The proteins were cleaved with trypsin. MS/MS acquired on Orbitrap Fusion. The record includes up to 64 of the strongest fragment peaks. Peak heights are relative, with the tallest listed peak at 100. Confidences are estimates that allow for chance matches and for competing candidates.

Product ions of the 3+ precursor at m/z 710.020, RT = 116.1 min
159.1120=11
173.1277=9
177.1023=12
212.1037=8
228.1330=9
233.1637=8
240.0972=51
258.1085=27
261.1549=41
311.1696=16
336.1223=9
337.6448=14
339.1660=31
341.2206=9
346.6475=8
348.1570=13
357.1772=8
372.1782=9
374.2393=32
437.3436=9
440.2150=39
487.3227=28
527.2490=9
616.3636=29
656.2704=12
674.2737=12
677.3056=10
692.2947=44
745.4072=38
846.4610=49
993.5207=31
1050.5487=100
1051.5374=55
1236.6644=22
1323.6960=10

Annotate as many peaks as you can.
261.1549 = y2, 374.2393 = y3, 487.3227 = y4, 616.3636 = y5, 745.4072 = y6, 846.4610 = y7, 993.5207 = y8, 1050.5487 = y9, 1236.6644 = y11, 1323.6960 = y12, 258.1085 = b2, 357.1772 = b3, 692.2947 = b6, 240.0972 = b2-H2O, 339.1660 = b3-H2O, 440.2150 = b4-H2O, 527.2490 = b5-H2O, 674.2737 = b6-H2O, 228.1330 = internal QV, 336.1223 = internal TSM[+15.9949], 341.2206 = internal LLN, 348.1570 = internal SM[+15.9949]L, 372.1782 = internal EEL

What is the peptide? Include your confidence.
- EQVTSM[+15.9949]LSSVGFTEELLNK, 99%